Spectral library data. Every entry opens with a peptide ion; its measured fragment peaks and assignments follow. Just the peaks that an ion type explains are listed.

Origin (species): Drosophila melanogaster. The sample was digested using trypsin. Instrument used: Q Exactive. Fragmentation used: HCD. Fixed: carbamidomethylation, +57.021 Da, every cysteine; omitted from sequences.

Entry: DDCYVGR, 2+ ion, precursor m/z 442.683
[133.043 778] (C(cam) immonium)
[136.076 943] (Y immonium)
[158.093 332] (y1-NH3)
[175.119 902] (y1)
[215.114 234] (y2-NH3)
[231.063 220] (b2)
[232.140 552] (y2)
[296.106 343] (int CY-CO)
[314.183 253] (y3-NH3)
[324.100 144] (int CY)
[331.207 999] (y3)
[494.271 787] (y4)
[654.305 409] (y5)
Match confidence: confident

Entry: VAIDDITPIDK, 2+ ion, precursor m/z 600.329
[129.102 65] (y1-H2O)
[130.086 46] (y1-NH3)
[143.118 485] (a2)
[147.113 85] (y1)
[157.134 216] (int AI-CO)
[171.113 434] (b2)
[183.149 178] (int PI-CO)
[185.129 76] (int AI)
[197.127 22] (int IT-H2O)
[199.107 34] (int TP)
[201.123 110] (int ID-CO)
[211.144 78] (int PI)
[215.140 46] (int IT)
[229.118 100] (int ID)
[231.061 34] (int DD)
[244.129 59] (y2-H2O)
[245.113 24] (y2-NH3)
[262.140 525] (y2)
[284.195 22] (b3)
[294.182 23] (int ITP-H2O)
[300.155 37] (int AID)
[312.155 17] (int DIT-H2O)
[312.192 35] (int ITP)
[326.171 280] (int PID)
[330.166 45] (int DIT)
[344.143 210] (int IDD)
[375.223 85] (y3)
[415.182 66] (int AIDD)
[427.220 65] (int DITP)
[445.190 117] (int DDIT)
[454.267 65] (y4-H2O)
[457.230 12] (int IDDI)
[472.276 999] (y4)
[514.251 22] (b5)
[555.314 44] (y5-H2O)
[573.324 209] (y5)
[686.408 61] (y6)
[801.435 103] (y7)
[916.462 183] (y8)
[1029.552 34] (y9)
[1100.575 18] (y10)
Match confidence: confident

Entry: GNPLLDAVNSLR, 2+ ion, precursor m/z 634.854
[155.045 129] (b2-NH3)
[158.092 168] (y1-NH3)
[172.071 328] (b2)
[175.119 480] (y1)
[241.129 129] (a3)
[252.099 178] (b3-NH3)
[269.124 298] (b3)
[288.204 97] (y2)
[300.155 106] (int LDA)
[375.236 133] (y3)
[472.252 130] (y4-NH3)
[489.279 138] (y4)
[588.348 202] (y5)
[659.384 873] (y6)
[774.410 999] (y7)
[887.492 982] (y8)
[1000.586 365] (y9)
[1097.630 133] (y10)
Match confidence: confident